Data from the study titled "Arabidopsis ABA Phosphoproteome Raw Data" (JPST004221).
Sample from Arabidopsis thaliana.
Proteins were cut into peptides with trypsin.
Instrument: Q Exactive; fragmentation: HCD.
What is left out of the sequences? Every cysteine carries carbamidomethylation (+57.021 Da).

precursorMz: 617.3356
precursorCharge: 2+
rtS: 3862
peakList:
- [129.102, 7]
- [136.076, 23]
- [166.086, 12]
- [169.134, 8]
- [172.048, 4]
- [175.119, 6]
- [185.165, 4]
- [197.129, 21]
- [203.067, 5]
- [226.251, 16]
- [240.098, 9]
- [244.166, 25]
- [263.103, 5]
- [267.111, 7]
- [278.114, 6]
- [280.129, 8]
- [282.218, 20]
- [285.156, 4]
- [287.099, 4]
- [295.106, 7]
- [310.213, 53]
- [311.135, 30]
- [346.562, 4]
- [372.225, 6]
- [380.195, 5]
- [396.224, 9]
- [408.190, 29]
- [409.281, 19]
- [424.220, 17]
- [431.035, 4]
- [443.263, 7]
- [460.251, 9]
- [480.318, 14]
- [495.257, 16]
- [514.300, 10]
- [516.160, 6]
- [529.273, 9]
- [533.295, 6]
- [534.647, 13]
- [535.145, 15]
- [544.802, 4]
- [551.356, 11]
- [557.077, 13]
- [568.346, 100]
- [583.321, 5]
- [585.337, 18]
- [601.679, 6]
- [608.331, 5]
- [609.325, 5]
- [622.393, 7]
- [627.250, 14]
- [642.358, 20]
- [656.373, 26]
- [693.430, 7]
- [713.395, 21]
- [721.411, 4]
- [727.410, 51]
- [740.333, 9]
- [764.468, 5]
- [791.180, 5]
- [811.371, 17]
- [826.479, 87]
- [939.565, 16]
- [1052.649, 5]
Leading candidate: T[Phospho]LIVAAAAAQPK, probability 0.99
Monoisotopic mass: 1232.6530 Da
Error: +3.0 ppm
Matched intensity: 58%
Backbone bonds with an ion: 10 of 11
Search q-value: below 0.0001
Order not shown by the fragments: P11-K12
Annotation:
y1-H2O	129.102
b2-H3PO4	197.129
y2	244.166
a2	267.111
AAAA internal	285.156
b2	295.106
b3-H3PO4	310.213
y3	372.225
a3	380.195
b3	408.190
b4-H3PO4	409.281
y4	443.263
b5-H3PO4	480.318
y5	514.300
b6-H3PO4	551.356
parent-H3PO4++	568.346
y6	585.337
parent-H2O++	608.331
b7-H3PO4	622.393
y7	656.373
b8-H3PO4	693.430
y8	727.410
b9-H3PO4	764.468
y9	826.479
y10	939.565
y11	1052.649